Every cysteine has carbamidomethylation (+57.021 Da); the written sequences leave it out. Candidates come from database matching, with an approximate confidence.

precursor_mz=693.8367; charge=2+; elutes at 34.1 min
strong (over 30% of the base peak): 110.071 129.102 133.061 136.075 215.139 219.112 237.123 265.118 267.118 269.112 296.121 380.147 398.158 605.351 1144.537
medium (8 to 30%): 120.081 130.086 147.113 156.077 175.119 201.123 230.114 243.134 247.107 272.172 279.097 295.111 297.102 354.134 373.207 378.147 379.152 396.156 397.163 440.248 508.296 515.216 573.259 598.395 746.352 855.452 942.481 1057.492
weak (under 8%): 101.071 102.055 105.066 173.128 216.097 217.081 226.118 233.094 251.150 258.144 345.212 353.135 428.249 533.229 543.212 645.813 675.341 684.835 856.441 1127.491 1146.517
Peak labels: y1 at 175.12 | y4 at 508.30 | y5 at 605.35 | y7 at 855.45 | y8 at 942.48 | y9 at 1057.49 | y10 at 1144.54 | b2 at 243.13 | a2 at 215.14 | precursor-H2O^2 at 684.84 | immonium E at 102.06 | immonium H at 110.07 | immonium Y at 136.08
Best candidate: LESDSYSPPHVR
Confidence: 99%
Molecular formula: C60H91N17O21 | Calculated mass: 1385.6575 Da | Intensity explained: 30% | Bonds covered: 7 of 11 | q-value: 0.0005 | Precursor neutral mass: 1385.659 Da

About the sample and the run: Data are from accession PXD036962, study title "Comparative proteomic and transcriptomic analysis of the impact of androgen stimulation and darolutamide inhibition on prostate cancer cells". Sample source (organism): Homo sapiens. Recorded for this sample: strain: VCaP; material: prostate cancer cell line. The peptides come from proteins digested with trypsin. Tandem mass spectra were obtained on Q Exactive Plus by means of HCD fragmentation.